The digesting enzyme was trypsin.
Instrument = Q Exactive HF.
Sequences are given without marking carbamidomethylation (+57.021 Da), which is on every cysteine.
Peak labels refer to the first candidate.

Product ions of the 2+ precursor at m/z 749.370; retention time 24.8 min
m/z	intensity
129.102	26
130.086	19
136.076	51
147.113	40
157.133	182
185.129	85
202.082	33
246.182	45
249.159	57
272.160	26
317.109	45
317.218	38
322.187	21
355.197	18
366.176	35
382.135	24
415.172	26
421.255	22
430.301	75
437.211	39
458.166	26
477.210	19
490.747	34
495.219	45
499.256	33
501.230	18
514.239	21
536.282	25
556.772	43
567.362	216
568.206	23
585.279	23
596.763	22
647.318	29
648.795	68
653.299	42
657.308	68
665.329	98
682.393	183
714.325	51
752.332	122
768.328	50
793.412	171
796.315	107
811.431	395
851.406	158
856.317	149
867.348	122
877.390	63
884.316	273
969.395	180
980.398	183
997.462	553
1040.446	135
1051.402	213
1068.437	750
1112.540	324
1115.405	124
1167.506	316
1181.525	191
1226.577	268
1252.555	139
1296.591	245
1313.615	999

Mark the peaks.
y11 (1313.615); b9 (1068.437); y7 (811.431); y9 (1112.540); y10 (1226.577); y11-NH3 (1296.591); y5 (567.362); b9-NH3 (1051.402); b10 (1181.525); y6 (682.393); a2 (157.133); y7-H2O (793.412); b11 (1252.555); a9 (1040.446); b2 (185.129); y4 (430.301); y11²⁺ (657.308); y11-NH3²⁺ (648.795); y2 (246.182); internal EDHL (495.219); internal SND (317.109); y9²⁺ (556.772); y1 (147.113); internal DHLA (437.211); y3 (317.218); internal DHL (366.176); y8-NH3²⁺ (490.747); y8²⁺ (499.256); internal SN (202.082); b3 (272.160); y1-H2O (129.102); internal EDH (382.135); internal HLAV (421.255); internal HLA (322.187); y1-NH3 (130.086); b5 (501.230)

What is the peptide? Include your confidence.
1. AISNDWEDHLAVK - 99%

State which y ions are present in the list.
y1, y2, y3, y4, y5, y6, y7, y8, y9, y10 and y11.

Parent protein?
Histidine kinase/HSP90-like ATPase domain-containing protein (PPAR00522_LOCUS4329, A0A7S0YC02, Polytomella parva), residues 284 to 296.